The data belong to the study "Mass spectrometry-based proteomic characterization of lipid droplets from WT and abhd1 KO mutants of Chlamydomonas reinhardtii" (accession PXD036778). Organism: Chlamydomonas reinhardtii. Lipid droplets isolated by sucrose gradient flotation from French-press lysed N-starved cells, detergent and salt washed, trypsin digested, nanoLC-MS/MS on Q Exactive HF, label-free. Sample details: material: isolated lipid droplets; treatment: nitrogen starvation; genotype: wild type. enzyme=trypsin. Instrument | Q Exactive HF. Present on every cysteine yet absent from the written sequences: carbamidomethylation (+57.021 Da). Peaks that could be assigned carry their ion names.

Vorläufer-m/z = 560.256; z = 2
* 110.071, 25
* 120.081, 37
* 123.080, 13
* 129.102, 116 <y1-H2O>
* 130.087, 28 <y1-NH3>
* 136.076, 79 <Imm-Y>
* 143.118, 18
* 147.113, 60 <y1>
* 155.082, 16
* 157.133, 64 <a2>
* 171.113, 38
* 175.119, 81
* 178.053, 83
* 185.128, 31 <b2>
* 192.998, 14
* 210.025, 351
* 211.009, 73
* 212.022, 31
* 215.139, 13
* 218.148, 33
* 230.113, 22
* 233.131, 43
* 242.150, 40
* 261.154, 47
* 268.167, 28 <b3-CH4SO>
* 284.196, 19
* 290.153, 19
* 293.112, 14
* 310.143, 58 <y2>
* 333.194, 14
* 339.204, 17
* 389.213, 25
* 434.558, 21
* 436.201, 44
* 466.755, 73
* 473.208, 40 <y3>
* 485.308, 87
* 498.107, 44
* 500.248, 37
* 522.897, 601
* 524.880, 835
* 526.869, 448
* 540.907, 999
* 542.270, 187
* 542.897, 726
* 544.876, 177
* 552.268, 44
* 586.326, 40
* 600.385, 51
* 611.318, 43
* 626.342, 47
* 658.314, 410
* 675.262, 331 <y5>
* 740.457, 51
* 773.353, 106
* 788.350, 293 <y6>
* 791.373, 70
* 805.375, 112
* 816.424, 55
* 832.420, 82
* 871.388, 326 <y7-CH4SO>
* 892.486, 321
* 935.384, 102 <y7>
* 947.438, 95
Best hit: ALM[+15.9949]IDSYM[+31.9898]K (favoured)